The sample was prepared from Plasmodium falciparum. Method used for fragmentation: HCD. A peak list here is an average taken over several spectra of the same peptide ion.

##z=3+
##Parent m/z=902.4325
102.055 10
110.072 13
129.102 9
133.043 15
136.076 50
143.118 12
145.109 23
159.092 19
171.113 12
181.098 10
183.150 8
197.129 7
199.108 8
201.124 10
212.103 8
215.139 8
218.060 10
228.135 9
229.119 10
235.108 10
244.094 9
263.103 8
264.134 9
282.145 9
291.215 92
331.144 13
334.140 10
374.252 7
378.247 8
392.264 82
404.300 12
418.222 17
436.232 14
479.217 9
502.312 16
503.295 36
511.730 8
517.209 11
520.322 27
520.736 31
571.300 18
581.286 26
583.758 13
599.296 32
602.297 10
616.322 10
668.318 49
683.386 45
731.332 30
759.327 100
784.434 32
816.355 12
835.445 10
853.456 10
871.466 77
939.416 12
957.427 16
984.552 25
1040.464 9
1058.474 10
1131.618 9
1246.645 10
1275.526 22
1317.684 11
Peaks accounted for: 291.215 y1, 392.264 y2, 520.322 y3, 683.386 y4, 784.434 y5, 871.466 y6, 984.552 y7, 1131.618 y8, 1246.645 y9, 1317.684 y10, 436.232 b3, 599.296 b4, 759.327 b5, 957.427 b7, 1058.474 b8, 1275.526 b10, 374.252 y2-H2O, 502.312 y3-H2O, 503.295 y3-NH3, 853.456 y6-H2O, 418.222 b3-H2O, 581.286 b4-H2O, 939.416 b7-H2O, 1040.464 b8-H2O, 571.300 a4, 731.332 a5, 143.118 int GI-CO, 171.113 int GI, 181.098 int PT-H2O, 199.108 int PT, 201.124 int LS, 218.060 int C[Carbamidomethyl]G, 235.108 int DF-CO, 263.103 int DF, 331.144 int C[Carbamidomethyl]GI, 334.140 int ADF, 517.209 int PTTC[Carbamidomethyl]G, 133.043 Imm-C(cam), 136.076 Imm-Y, 145.109 tag ion
Top candidate: [iTRAQ4plex]-FGSYC[Carbamidomethyl]PTTC[Carbamidomethyl]GIADFLSTYQTK[iTRAQ4plex]
Posterior probability: 99%
Mods: an iTRAQ 4-plex tag on the N-terminus, carbamidomethylation on C5, carbamidomethylation on C9 and an iTRAQ 4-plex tag on K21; Elemental formula: C115[13C]6H181N27[15N]2O37S2; Monoisotopic mass: 2704.2757 Da; Residues whose order the peaks leave open: F1-S3, P6-T7, C9-G10